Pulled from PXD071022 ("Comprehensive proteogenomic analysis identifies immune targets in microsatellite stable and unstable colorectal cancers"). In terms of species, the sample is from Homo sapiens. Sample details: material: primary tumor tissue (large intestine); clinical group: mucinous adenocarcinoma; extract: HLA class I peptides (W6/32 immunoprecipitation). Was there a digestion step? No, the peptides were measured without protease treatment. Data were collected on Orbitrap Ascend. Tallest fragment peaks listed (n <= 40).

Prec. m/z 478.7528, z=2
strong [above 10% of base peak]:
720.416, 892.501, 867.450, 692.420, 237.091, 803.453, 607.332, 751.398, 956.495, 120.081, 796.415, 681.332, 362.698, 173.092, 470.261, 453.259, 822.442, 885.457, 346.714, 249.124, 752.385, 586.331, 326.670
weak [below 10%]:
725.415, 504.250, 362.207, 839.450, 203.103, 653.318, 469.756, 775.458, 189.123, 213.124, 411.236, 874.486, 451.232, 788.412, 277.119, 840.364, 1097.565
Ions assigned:
y2 +M(ox)A 237.091
y5 +PGL 504.250
y7 +RQ 788.412
y8 +P 885.457
b4 453.259
b6 +PG 607.332
b7 +L 720.416
b8 +M(ox) 867.450
y2-CH4SO 173.092
b8-CH4SO 803.453
a7 692.420
p 956.495
Candidate sequences: {"APRQPGLM(ox)A": "confident"}
Mods: oxidation on M8
Calculated monoisotopic mass: 955.4909 Da
Share of listed intensity explained: 47%
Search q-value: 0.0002
Measured neutral mass: 955.491 Da
Order taken from the database: R3-Q4, P5-G6